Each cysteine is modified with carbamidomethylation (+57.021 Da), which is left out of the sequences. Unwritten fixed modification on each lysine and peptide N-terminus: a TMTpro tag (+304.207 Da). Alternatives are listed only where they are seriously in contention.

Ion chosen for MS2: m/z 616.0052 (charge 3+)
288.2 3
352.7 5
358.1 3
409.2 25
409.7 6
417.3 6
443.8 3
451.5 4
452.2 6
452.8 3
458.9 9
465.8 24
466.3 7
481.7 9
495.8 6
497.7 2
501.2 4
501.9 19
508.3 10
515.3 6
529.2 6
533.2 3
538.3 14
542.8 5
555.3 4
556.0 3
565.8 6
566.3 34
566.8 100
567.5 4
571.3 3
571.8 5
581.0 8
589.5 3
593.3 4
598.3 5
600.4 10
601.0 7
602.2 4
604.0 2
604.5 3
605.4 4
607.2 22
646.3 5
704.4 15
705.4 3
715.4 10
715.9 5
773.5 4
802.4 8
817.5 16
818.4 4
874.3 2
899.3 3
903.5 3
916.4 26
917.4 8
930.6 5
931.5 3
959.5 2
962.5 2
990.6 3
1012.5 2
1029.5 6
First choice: GDQVLINDGNVELR
P(correct): 99%
PTMs: only the fixed ones
Theoretical neutral mass: 1844.9917 Da
Explained intensity: 33%
Bonds covered: 7 of 13
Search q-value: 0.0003
Matched peaks: 288.2 y2+; 409.2 b5++; 417.3 y3+; 458.9 y8++; 465.8 b6++; 515.3 y9++; 605.4 b3+; 704.4 b4+; 705.4 b4+ isotope; 715.4 b11++; 802.4 y7+; 817.5 b5+; 818.4 b5+ isotope; 916.4 y8+; 917.4 y8+ isotope; 930.6 b6+; 931.5 b6+ isotope; 1029.5 y9+

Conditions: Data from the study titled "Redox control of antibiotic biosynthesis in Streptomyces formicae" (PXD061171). This one is from Streptomyces formicae. Recorded for this sample: material: whole-cell biomass; medium: SFM agar; time: 5 days growth. Enzymatic digestion was performed using trypsin. The spectra come from Orbitrap Eclipse, and fragmentation was by CID. Fragment tolerance: 0.5 m/z.